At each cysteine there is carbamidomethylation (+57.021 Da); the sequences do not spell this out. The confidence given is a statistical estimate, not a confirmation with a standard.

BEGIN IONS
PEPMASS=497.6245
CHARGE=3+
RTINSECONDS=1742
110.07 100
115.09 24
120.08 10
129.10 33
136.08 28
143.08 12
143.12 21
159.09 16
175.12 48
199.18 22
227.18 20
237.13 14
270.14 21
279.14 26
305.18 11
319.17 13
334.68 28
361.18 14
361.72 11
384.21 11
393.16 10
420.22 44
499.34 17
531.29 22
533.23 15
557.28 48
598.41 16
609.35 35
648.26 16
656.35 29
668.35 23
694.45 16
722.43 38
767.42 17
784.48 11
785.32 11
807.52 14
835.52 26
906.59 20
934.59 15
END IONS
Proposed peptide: AVRPGQLLVHTSGR - 0.99
Mods: none | Theoretical neutral mass: 1489.8477 Da | Protein match: DUF2520 domain-containing protein (OGH68_20525, A0ABY6ICD2) | Location: 101-114 | Order not shown by the fragments: A1-Q6, S12-G13
Annotation: imm(H) (110.07), a(2) (143.12), y(1) (175.12), LL-28 internal (199.18), LL internal (227.18), VH internal (237.13), y(5)-18(2+) (270.14), y(5)(2+) (279.14), b(6)(2+) (305.18), y(3) (319.17), b(7)(2+) (361.72), y(4) (420.22), y(5) (557.28), b(6) (609.35), y(6) (656.35), b(7) (722.43), a(8) (807.52), b(8) (835.52), a(9) (906.59), b(9) (934.59)

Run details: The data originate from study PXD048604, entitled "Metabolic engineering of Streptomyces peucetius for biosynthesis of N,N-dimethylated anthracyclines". The sample was obtained from Streptomyces peucetius subsp. caesius. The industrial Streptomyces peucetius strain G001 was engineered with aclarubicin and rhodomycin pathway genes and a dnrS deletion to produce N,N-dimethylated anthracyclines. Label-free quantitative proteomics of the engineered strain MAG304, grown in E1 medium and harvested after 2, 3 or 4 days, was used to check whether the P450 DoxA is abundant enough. Digestion of the proteins employed trypsin. Instrument: Q Exactive HF; fragmentation: HCD.